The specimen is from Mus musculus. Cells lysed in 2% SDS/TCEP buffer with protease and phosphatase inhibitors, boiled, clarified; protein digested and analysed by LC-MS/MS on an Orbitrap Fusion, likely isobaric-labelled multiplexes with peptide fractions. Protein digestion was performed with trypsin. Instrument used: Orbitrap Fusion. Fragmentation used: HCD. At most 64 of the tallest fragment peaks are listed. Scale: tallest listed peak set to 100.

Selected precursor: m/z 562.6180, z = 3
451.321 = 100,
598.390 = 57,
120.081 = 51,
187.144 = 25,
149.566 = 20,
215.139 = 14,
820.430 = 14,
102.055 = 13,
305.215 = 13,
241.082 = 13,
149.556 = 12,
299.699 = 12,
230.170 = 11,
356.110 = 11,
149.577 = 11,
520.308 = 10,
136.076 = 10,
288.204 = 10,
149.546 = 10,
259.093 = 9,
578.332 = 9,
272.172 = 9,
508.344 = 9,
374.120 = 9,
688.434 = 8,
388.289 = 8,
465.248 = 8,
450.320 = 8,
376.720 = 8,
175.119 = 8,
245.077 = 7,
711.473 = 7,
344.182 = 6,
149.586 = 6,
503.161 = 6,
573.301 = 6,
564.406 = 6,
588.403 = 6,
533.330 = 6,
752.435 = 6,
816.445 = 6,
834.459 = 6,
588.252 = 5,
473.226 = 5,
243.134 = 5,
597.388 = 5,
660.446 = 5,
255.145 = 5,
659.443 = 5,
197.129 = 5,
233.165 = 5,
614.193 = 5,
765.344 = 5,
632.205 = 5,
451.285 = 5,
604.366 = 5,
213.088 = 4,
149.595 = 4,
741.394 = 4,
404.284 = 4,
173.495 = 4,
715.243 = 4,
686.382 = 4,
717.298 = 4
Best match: TLEEDEEELFK(+304.21)
Est. probability: 0.99
Modifications: a TMTpro tag on K11
Calculated monoisotopic mass: 1684.8368 Da
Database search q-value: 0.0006
Protein: Ran-specific GTPase-activating protein (Ranbp1, P34022)
Location: 40-50
Taxon: Mus musculus
Precursor neutral mass: 1684.832 Da
Stretches of unproven order: T1-L2
Marked peaks:
451.321 = 100 (y1),
598.390 = 57 (y2),
120.081 = 51 (F immonium),
187.144 = 25 (a2),
149.566 = 20 (?),
215.139 = 14 (b2),
820.430 = 14 (?),
102.055 = 13 (E immonium),
305.215 = 13 (intact tag),
241.082 = 13 (internal-EE-H2O),
149.556 = 12 (?),
299.699 = 12 (y2^2),
230.170 = 11 (?),
356.110 = 11 (internal-EED-H2O),
149.577 = 11 (?),
520.308 = 10 (?),
136.076 = 10 (?),
288.204 = 10 (?),
149.546 = 10 (?),
259.093 = 9 (internal-EE),
578.332 = 9 (?),
272.172 = 9 (?),
508.344 = 9 (?),
374.120 = 9 (internal-EED),
688.434 = 8 (?),
388.289 = 8 (?),
465.248 = 8 (?),
450.320 = 8 (?),
376.720 = 8 (?),
175.119 = 8 (?),
245.077 = 7 (internal-ED),
711.473 = 7 (y3),
344.182 = 6 (b3),
149.586 = 6 (?),
503.161 = 6 (internal-EEDE),
573.301 = 6 (?),
564.406 = 6 (?),
588.403 = 6 (?),
533.330 = 6 (?),
752.435 = 6 (?),
816.445 = 6 (?),
834.459 = 6 (?),
588.252 = 5 (b5),
473.226 = 5 (b4),
243.134 = 5 (internal-LE),
597.388 = 5 (?),
660.446 = 5 (?),
255.145 = 5 (?),
659.443 = 5 (?),
197.129 = 5 (b2-H2O),
233.165 = 5 (?),
614.193 = 5 (?),
765.344 = 5 (?),
632.205 = 5 (?),
451.285 = 5 (?),
604.366 = 5 (?),
213.088 = 4 (?),
149.595 = 4 (?),
741.394 = 4 (?),
404.284 = 4 (?),
173.495 = 4 (?),
715.243 = 4 (?),
686.382 = 4 (?),
717.298 = 4 (b6)